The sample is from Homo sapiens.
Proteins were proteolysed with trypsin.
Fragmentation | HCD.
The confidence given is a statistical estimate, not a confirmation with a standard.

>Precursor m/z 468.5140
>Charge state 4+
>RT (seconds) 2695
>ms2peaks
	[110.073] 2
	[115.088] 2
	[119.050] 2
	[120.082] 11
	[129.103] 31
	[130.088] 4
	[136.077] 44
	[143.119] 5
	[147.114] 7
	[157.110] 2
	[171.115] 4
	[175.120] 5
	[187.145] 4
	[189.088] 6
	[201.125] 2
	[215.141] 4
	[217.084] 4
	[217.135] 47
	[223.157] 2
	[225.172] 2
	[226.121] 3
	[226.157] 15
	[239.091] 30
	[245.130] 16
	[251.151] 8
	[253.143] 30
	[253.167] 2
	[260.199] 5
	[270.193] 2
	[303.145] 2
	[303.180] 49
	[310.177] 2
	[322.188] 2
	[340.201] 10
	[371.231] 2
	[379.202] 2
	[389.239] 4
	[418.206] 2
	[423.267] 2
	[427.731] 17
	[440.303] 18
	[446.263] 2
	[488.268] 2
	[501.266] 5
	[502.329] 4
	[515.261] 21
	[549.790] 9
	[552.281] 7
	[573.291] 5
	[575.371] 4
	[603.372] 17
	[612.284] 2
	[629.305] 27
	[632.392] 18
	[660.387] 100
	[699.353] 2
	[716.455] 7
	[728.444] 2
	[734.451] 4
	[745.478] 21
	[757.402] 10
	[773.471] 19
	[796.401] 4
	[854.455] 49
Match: RIIGYGLPFPKNPDQR [high]
Mods: none; Chemical formula: C86H135N25O22; Precursor mass error: +3.0 ppm; Intensity explained: 72%; Bond coverage: 12 of 15; Source protein: DnaJ homolog subfamily B member 4 (DNAJB4, Q9UDY4); Order taken from the database: R1-I2, I3-G4, Y5-G6
Fragment ions: 120.082 = imm. F, 136.077 = imm. Y, 143.119 = internal-IG-CO, 157.110 = y1-H2O, 171.115 = internal-IG, 175.120 = y1, 217.135 = internal-PF-CO, 226.157 = internal-PK, 245.130 = internal-PF, 253.167 = b2-NH3, 270.193 = b2, 303.180 = y2, 322.188 = b6-NH3²⁺, 340.201 = internal-PKN, 379.202 = y6²⁺, 418.206 = y3, 427.731 = y7²⁺, 440.303 = b4, 501.266 = y8²⁺, 515.261 = y4, 549.790 = y9²⁺, 552.281 = internal-PKNPD, 612.284 = y5-NH3, 629.305 = y5, 632.392 = a6, 660.387 = b6, 745.478 = a7, 757.402 = y6, 773.471 = b7, 854.455 = y7